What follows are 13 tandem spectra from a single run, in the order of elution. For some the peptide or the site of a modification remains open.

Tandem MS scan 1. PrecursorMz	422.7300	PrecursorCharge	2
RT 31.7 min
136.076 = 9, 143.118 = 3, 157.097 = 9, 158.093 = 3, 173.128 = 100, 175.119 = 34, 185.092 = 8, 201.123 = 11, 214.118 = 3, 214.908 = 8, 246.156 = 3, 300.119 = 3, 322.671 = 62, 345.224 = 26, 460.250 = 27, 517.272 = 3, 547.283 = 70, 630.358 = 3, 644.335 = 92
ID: SLPSDVAR, probability 99%
Theoretical neutral mass: 843.4450 Da
Intensity explained: 94%
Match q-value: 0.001
Order taken from the database: S1-L2
Peak labels:
| m/z | ion |
|---|---|
| 157.10 | int(PS-CO) |
| 158.09 | y1-NH3 |
| 173.13 | a2 |
| 175.12 | y1 |
| 185.09 | int(PS) |
| 201.12 | b2 |
| 246.16 | y2 |
| 300.12 | int(PSD) |
| 322.67 | y6++ |
| 345.22 | y3 |
| 460.25 | y4 |
| 547.28 | y5 |
| 644.34 | y6 |

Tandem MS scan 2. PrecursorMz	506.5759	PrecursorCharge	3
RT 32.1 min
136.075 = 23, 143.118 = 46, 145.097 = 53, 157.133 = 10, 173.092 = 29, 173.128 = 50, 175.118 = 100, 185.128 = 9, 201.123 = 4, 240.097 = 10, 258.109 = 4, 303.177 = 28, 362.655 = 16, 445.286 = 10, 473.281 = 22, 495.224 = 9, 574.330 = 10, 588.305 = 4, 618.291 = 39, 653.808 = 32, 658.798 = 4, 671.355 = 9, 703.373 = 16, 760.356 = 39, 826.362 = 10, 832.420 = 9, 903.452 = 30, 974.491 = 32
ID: none found

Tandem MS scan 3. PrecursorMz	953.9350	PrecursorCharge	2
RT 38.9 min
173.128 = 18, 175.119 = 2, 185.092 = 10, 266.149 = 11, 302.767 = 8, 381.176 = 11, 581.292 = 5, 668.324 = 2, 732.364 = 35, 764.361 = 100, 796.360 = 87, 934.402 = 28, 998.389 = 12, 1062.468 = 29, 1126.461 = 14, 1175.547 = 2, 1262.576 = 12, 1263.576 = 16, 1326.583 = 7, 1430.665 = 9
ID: SIDPPASIQGSM[Oxidation]EQQM[Oxidation]R, probability 90%
Theoretical neutral mass: 1905.8561 Da
Intensity explained: 84%
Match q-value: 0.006
Order taken from the database: S1-D3, P4-A6, Q9-M16
Peak labels:
| m/z | ion |
|---|---|
| 173.13 | a2 |
| 175.12 | y1 |
| 266.15 | int(PPA) |
| 381.18 | int(DPPA) |
| 581.29 | b6 |
| 668.32 | b7 |
| 764.36 | y14-CH4SO++ |
| 796.36 | y14++ |
| 934.40 | y8-CH4SO |
| 1062.47 | y9-CH4SO |
| 1126.46 | y9 |
| 1175.55 | y10-CH4SO |
| 1262.58 | y11-CH4SO |
| 1263.58 | y11-CH4SO M+1 |
| 1326.58 | y11 |
| 1430.67 | y13-CH4SO |

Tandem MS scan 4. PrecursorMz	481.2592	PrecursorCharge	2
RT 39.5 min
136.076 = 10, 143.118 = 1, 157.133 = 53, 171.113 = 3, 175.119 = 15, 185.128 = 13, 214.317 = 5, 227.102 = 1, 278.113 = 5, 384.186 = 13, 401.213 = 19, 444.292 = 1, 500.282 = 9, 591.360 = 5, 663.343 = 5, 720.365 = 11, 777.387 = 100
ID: ALGGYVPER, probability 99%
Theoretical neutral mass: 960.5029 Da
Intensity explained: 96%
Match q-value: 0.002
Order taken from the database: A1-L2, P7-E8
Peak labels:
| m/z | ion |
|---|---|
| 136.08 | Imm-Y |
| 143.12 | int(LG-CO) |
| 157.13 | a2 |
| 171.11 | int(LG) |
| 175.12 | y1 |
| 185.13 | b2 |
| 227.10 | int(PE) |
| 278.11 | int(GGY) |
| 384.19 | y3-NH3 |
| 401.21 | y3 |
| 500.28 | y4 |
| 663.34 | y5 |
| 720.37 | y6 |
| 777.39 | y7 |

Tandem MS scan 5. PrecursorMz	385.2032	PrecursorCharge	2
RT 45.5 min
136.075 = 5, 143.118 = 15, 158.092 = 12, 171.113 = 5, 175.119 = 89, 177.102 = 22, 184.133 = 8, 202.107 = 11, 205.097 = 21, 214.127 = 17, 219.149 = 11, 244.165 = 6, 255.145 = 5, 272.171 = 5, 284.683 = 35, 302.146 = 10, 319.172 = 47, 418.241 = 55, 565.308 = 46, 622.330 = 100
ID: FGFVSGR, probability 90%
Theoretical neutral mass: 768.3919 Da
Intensity explained: 77%
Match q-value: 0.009
Order taken from the database: S5-G6
Peak labels:
| m/z | ion |
|---|---|
| 158.09 | y1-NH3 |
| 175.12 | y1 |
| 177.10 | a2 |
| 205.10 | b2 |
| 302.15 | y3-NH3 |
| 319.17 | y3 |
| 418.24 | y4 |
| 565.31 | y5 |
| 622.33 | y6 |

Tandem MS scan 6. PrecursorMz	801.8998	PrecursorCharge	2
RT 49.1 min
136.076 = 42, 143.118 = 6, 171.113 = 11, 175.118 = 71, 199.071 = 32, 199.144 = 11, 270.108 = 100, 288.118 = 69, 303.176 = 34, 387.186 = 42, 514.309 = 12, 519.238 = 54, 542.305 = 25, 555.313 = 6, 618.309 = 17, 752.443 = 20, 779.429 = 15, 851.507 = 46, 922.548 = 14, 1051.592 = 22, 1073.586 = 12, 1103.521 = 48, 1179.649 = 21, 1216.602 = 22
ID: unknown

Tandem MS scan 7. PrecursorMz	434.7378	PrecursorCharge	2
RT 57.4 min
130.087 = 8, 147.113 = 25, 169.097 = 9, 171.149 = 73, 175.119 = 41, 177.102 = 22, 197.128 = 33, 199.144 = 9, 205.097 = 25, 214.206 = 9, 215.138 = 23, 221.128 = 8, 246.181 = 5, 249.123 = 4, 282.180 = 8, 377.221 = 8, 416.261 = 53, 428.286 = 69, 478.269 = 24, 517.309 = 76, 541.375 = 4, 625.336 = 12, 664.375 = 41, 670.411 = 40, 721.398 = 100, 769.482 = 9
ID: FGFTGALR, probability 95%
Theoretical neutral mass: 867.4603 Da
Intensity explained: 50%
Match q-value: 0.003
Order taken from the database: G5-L7
Peak labels:
| m/z | ion |
|---|---|
| 175.12 | y1 |
| 177.10 | a2 |
| 205.10 | b2 |
| 221.13 | int(FT-CO) |
| 249.12 | int(FT) |
| 416.26 | y4 |
| 517.31 | y5 |
| 664.38 | y6 |
| 721.40 | y7 |

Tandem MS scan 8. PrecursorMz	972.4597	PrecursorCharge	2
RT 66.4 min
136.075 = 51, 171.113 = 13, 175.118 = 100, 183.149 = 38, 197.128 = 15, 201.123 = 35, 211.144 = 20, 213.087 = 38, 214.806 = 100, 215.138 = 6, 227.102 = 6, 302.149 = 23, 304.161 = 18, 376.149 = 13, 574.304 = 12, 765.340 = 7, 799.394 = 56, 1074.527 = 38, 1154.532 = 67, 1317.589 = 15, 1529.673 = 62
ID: GFPLPDYPEEPATPEER, probability 90%
Theoretical neutral mass: 1942.8949 Da
Intensity explained: 70%
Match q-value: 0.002
Order taken from the database: G1-P3, P5-D6, P8-E10, P11-E15
Peak labels:
| m/z | ion |
|---|---|
| 136.08 | Imm-Y |
| 175.12 | y1 |
| 183.15 | int(PL-CO) |
| 211.14 | int(PL) |
| 213.09 | int(PD) |
| 227.10 | int(PE) |
| 302.15 | b3 |
| 304.16 | y2 |
| 376.15 | int(PDY) |
| 765.34 | y13++ |
| 799.39 | y7 |
| 1154.53 | y10 |
| 1317.59 | y11 |
| 1529.67 | y13 |

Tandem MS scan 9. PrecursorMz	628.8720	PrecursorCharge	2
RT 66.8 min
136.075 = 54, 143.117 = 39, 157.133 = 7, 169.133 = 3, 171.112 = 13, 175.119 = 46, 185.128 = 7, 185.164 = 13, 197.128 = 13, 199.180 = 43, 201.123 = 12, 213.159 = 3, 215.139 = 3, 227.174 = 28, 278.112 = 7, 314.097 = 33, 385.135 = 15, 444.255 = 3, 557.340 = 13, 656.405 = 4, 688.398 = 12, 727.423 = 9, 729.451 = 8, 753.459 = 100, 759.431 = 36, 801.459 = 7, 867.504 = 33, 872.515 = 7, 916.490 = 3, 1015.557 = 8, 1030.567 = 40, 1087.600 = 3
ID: LLYNPVLTARP, probability 95%
Theoretical neutral mass: 1255.7289 Da
Intensity explained: 58%
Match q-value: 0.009
Order taken from the database: T8-P11
Peak labels:
| m/z | ion |
|---|---|
| 136.08 | Imm-Y |
| 169.13 | int(PV-CO) |
| 185.16 | int(VL-CO) |
| 197.13 | int(PV) |
| 199.18 | a2 |
| 213.16 | int(VL) |
| 215.14 | int(LT) |
| 227.17 | b2 |
| 278.11 | int(YN) |
| 444.26 | y4 |
| 557.34 | y5 |
| 656.41 | y6 |
| 753.46 | y7 |
| 867.50 | y8 |
| 1030.57 | y9 |

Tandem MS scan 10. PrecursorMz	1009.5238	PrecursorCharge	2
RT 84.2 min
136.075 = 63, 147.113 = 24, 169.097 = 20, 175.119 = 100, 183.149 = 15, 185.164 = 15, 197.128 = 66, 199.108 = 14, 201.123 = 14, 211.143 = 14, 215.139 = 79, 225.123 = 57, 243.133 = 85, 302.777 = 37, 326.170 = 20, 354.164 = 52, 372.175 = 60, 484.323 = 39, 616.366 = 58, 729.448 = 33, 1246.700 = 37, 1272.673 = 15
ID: unassigned

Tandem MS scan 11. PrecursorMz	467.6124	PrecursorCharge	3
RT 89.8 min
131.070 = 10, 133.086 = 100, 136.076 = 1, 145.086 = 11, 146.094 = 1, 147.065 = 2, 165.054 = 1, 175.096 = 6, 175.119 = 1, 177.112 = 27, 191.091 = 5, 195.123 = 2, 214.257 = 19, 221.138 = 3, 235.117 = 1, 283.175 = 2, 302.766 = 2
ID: not identified

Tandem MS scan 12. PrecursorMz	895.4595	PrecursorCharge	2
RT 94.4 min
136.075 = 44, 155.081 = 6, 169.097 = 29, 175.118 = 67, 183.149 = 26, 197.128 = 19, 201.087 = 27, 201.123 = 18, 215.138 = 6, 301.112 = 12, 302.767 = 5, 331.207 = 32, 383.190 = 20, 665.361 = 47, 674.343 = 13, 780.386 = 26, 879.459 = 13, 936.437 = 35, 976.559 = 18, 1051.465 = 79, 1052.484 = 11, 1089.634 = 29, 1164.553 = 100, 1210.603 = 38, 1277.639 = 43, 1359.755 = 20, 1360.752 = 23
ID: VGAGDLLIDFDLDDVGR, probability 90%
Theoretical neutral mass: 1788.8894 Da
Intensity explained: 47%
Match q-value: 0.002
Order taken from the database: V1-L6, F10-D11, L12-D14, V15-G16
Peak labels:
| m/z | ion |
|---|---|
| 175.12 | y1 |
| 301.11 | int(GAGD) |
| 331.21 | y3 |
| 674.34 | y6 |
| 936.44 | y8 |
| 1051.47 | y9 |
| 1164.55 | y10 |
| 1277.64 | y11 |

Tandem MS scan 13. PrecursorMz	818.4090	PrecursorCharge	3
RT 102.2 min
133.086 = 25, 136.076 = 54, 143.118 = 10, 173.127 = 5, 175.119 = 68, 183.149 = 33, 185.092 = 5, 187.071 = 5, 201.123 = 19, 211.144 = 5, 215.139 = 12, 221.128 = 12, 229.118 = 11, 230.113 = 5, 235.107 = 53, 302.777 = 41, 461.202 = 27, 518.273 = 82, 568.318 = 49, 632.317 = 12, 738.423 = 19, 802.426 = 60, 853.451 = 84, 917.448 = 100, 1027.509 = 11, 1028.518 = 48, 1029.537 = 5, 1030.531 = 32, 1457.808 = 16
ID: no confident match

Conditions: Experimental condition: organism: Homo sapiens (ancient); material: dental calculus; extract: demineralized, SP3 protein extraction. Proteins were subjected to digestion with trypsin. Spectrometer: Q Exactive.